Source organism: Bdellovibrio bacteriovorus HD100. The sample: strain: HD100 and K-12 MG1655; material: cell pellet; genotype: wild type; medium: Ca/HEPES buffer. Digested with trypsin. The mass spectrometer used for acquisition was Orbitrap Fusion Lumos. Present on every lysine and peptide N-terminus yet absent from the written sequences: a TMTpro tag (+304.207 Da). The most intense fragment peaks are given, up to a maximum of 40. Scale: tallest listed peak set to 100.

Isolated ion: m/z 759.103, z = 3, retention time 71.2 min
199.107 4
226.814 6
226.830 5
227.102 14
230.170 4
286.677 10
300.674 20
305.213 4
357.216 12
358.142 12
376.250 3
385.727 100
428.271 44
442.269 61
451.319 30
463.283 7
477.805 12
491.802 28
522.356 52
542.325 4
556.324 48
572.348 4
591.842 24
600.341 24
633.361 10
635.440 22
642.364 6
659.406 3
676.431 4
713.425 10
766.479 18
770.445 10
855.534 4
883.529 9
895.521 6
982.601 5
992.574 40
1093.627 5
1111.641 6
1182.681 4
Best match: ASHLGLVEATPEMIAK (99%)
Modified residues: only the fixed ones
Explained intensity: 86%
Backbone bonds with an ion: 15 of 15
Measured neutral mass: 2274.287 Da
Residues whose order the peaks leave open: none
Ions assigned: y1 (451.32) | y2 (522.36) | y3 (635.44) | y4 (766.48) | y5 (895.52) | y6 (992.57) | y7 (1093.63) | b1 (376.25) | b2 (463.28) | b3 (600.34) | b3²⁺ (300.67) | b4 (713.43) | b4²⁺ (357.22) | b5 (770.45) | b5²⁺ (385.73) | b6 (883.53) | b6²⁺ (442.27) | b7 (982.60) | b7²⁺ (491.80) | b8 (1111.64) | b8²⁺ (556.32) | b9 (1182.68) | b9²⁺ (591.84) | b10²⁺ (642.36) | b10-H2O²⁺ (633.36) | a3 (572.35) | a6 (855.53) | internal TP (199.11) | internal PE (227.10) | internal PEM (358.14) | tag ion (305.21)